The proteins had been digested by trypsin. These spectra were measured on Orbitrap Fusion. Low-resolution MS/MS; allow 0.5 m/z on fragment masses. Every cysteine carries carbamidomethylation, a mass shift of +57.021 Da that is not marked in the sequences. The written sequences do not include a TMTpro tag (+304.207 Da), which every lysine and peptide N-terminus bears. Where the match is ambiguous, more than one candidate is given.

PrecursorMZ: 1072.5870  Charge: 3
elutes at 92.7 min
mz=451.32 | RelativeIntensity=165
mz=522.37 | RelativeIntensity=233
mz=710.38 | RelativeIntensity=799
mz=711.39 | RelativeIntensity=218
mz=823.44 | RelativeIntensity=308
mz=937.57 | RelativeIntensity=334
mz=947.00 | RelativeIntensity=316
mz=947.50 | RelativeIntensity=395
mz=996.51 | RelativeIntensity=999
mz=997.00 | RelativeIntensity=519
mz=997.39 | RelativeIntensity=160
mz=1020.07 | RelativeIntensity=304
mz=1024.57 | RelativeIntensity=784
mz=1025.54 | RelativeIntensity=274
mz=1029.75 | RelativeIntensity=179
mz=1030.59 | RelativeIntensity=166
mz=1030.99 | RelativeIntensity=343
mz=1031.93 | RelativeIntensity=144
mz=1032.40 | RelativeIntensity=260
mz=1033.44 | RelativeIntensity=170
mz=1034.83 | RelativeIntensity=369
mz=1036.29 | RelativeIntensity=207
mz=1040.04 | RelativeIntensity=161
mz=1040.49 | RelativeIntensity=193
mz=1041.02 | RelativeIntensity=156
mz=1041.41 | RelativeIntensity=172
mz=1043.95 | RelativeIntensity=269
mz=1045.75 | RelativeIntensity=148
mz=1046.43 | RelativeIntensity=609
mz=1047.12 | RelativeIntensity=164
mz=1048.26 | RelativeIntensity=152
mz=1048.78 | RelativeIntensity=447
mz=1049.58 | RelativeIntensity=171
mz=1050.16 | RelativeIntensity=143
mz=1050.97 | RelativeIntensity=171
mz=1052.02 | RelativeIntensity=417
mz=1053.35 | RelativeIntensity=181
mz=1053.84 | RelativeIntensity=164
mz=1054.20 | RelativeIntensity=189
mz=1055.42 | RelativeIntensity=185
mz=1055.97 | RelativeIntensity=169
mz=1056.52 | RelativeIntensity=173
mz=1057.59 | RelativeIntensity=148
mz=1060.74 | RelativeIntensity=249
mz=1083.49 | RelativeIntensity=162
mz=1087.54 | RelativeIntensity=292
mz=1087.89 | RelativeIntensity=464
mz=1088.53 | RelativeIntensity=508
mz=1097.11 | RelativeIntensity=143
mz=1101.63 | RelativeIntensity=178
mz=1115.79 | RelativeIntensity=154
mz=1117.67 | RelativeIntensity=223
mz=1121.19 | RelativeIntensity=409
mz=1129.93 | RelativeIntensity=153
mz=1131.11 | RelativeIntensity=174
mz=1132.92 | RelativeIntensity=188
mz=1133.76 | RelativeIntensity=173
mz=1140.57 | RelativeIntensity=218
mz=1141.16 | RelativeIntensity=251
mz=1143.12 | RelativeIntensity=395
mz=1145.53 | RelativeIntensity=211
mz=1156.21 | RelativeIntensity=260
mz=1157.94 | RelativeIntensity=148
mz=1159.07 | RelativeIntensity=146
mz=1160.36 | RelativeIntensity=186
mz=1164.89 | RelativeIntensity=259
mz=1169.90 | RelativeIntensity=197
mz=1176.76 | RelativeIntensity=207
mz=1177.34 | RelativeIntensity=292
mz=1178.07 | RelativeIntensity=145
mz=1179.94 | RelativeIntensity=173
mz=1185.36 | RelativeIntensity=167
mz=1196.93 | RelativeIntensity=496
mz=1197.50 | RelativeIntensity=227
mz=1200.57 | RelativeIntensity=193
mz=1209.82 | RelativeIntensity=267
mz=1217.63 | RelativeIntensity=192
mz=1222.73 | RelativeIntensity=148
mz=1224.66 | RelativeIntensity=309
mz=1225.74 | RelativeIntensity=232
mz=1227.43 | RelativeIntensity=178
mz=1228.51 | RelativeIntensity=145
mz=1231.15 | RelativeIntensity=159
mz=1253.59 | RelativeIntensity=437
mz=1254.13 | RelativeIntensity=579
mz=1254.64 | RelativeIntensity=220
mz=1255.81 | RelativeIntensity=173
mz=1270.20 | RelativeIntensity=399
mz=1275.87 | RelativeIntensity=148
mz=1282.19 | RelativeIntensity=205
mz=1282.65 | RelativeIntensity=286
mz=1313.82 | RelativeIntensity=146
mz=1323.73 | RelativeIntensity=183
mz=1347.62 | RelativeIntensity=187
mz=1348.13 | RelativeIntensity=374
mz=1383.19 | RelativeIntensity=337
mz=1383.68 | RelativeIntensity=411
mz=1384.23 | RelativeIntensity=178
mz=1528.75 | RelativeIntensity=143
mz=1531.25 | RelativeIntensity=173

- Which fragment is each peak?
  451.32: y1 | 522.37: y2 | 710.38: y4 | 823.44: y5 | 937.57: y6 | 1024.57: y7 | 1224.66: y9 | 1323.73: y10 | 947.00: b11++ | 996.51: b12++ | 1040.49: b13++ | 1140.57: b15++ | 1196.93: b16++ | 1254.13: b17++ | 1282.65: b18++ | 1348.13: b19++ | 1383.68: b20++ | 1030.99: b13-H2O++ | 711.39: y4 M+1 | 1025.54: y7 M+1 | 1225.74: y9 M+1

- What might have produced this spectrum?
  YEKDQGSFTEVVSISNLGMAK (prob. 0.99)